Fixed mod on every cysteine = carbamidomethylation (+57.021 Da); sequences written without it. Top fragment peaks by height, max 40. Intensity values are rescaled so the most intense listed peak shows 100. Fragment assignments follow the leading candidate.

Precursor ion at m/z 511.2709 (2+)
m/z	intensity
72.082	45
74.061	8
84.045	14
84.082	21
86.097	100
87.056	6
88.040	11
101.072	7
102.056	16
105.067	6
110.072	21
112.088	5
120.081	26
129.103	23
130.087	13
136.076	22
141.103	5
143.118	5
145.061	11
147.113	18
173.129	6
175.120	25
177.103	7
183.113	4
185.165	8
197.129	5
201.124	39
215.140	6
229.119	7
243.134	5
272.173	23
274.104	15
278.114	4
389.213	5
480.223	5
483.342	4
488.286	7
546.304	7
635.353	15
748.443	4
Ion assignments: 175.120 is y1 | 389.213 is y3 | 488.286 is y4 | 635.353 is y5 | 748.443 is y6 | 145.061 is b2 | 274.104 is b3 | 215.140 is int. EI-CO | 243.134 is int. EI | 72.082 is V immonium | 84.045 is E-H2O immonium | 86.097 is L/I immonium | 88.040 is D immonium | 102.056 is E immonium | 112.088 is R-NH3 immonium | 120.081 is F immonium
Call: SGEIFVVDR, 99%
Elemental formula: C45H72N12O15 | Calculated mass: 1020.5240 Da | Organism: Homo sapiens

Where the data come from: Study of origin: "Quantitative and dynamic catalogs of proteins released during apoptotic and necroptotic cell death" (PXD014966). Species sampled: Homo sapiens. Experimental condition: time: 1 h; method: label-free. Enzyme: trypsin. The fragments were produced by HCD.